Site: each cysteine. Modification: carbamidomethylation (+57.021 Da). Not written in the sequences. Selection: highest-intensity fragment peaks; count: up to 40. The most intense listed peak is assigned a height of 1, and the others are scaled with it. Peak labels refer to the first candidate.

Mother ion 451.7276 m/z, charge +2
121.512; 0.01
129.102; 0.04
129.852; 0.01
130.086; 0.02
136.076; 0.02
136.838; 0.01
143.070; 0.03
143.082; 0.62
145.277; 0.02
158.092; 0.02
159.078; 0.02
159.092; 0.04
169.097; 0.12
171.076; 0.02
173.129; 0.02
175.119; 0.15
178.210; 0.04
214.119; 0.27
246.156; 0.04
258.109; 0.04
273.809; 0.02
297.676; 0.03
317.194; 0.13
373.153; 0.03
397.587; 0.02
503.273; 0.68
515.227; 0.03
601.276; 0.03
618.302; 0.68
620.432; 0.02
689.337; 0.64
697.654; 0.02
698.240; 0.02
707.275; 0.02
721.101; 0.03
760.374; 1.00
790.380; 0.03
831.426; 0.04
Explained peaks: 760.374 y7, 503.273 y4, 618.302 y5, 689.337 y6, 143.082 b2, 214.119 b3, 175.119 y1, 317.194 y3, 159.092 imm W, 258.109 AAD internal, 246.156 y2, 373.153 ADW internal, 601.276 y5-NH3, 158.092 y1-NH3
Top candidate: AAAADWAAR
Confidence: high, 99%
PTMs: none
Calculated monoisotopic mass: 901.4406 Da
Matched intensity: 87%
From protein: Muskelin isoform X1 (LOC113503362, A0A7E5WL36)
Location: 799-807

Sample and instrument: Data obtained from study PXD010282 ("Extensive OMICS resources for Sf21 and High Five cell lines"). Species listed for the study: Spodoptera frugiperda and Trichoplusia ni. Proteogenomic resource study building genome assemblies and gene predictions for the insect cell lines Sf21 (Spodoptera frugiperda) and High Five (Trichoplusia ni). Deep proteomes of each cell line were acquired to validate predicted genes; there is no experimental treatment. Experimental condition: strain: High Five; material: cells; extract: tryptic peptides, high pH reversed-phase prefractionated; method: MaxQuant Andromeda peak list, HCD FTMS. The protease used was trypsin. Note that fragments of known charge are reported as if singly charged.